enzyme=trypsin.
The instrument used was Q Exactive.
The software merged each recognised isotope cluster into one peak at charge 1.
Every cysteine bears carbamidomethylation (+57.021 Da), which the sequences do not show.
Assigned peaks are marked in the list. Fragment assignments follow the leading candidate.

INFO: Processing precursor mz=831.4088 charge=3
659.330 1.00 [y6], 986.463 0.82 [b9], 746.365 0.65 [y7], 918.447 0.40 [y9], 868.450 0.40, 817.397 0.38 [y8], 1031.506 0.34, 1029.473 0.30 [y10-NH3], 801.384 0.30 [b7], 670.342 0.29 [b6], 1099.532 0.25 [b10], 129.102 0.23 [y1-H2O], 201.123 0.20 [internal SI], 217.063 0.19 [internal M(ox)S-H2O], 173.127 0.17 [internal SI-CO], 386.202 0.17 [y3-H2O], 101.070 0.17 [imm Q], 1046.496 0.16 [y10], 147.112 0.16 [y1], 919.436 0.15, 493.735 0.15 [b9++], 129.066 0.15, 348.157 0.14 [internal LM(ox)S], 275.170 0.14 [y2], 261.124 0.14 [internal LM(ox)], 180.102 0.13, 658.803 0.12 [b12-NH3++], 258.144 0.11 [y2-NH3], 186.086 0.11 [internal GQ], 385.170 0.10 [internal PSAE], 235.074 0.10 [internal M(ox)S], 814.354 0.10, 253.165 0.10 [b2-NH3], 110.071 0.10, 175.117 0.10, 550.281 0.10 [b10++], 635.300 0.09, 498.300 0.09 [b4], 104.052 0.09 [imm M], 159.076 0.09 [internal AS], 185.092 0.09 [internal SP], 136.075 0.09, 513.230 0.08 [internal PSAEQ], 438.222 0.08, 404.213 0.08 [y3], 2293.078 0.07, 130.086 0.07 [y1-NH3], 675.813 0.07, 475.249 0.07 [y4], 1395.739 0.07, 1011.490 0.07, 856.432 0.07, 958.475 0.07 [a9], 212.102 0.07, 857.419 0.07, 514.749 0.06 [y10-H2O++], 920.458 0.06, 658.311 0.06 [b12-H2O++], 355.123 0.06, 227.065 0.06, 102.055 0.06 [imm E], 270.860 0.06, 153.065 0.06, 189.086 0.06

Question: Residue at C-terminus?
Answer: Lysine, K.

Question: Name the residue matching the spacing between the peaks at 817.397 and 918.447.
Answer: The distance between the peaks is 101.050, which fits the residue mass of threonine (T), 101.048.

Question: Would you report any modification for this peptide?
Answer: The answer is yes: oxidation on M11.

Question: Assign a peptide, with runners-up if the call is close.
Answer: IRVEGDMGQLM(ox)SIQTASPSAEQK, 0.99